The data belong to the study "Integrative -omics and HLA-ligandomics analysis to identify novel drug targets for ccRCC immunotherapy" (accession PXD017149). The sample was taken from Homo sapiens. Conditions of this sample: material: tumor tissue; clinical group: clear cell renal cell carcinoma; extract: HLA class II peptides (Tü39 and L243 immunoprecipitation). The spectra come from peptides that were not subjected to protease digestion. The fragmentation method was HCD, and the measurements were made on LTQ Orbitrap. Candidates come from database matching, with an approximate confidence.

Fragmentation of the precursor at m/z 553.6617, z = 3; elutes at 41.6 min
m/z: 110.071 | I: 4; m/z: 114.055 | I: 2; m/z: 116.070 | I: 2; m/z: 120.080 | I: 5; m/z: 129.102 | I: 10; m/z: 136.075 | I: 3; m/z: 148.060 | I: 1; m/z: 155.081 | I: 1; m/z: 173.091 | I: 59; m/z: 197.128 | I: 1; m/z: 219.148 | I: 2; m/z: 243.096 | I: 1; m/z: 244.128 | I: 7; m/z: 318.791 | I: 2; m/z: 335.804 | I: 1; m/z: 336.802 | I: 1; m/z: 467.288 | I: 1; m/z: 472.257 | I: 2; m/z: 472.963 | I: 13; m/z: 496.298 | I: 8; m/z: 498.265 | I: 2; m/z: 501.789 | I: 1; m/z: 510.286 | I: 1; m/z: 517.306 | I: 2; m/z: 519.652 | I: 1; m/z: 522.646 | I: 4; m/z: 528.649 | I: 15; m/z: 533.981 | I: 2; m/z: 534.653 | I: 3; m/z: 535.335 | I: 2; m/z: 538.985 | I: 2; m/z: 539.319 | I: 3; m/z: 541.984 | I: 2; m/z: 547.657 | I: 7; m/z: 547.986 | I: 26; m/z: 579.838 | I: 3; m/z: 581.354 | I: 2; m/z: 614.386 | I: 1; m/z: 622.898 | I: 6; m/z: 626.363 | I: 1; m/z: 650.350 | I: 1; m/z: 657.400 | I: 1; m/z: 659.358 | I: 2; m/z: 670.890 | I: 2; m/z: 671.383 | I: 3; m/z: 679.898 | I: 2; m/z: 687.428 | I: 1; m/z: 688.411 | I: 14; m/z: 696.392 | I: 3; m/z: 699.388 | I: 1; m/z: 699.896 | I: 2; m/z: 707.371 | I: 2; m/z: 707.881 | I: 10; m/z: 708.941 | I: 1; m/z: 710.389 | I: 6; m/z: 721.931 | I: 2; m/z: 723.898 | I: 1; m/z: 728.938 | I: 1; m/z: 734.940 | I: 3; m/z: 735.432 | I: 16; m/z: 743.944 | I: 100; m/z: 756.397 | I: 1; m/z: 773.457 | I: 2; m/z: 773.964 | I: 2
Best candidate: (+42.01)-AEVRKFTKRLSKPG
ID confidence: 99%
Chemical formula: C74H127N23O20
Precursor error: +0.3 ppm
Explained intensity: 66%
Backbone bonds with an ion: 8 of 13
Source protein: Dedicator of cytokinesis protein 11 (DOCK11, Q5JSL3)
Position in protein: 2-15
Species: Homo sapiens
Ions assigned:
  114.055 b1
  120.080 Imm-F
  155.081 y2-H2O
  173.091 y2
  243.096 b2
  472.963 y12+++
  498.265 b4
  501.789 b8++
  517.306 y9++
  547.657 parent-H2O+++
  547.986 parent-NH3+++
  579.838 b9++
  581.354 y10++
  626.363 b5
  657.400 y6
  670.890 b11-H2O++
  671.383 b11-NH3++
  679.898 b11++
  708.941 y12++
  734.940 b12-H2O++
  735.432 b12-NH3++
  743.944 b12++
  756.397 b6-NH3
  773.457 y13++
  773.964 y13++ 13C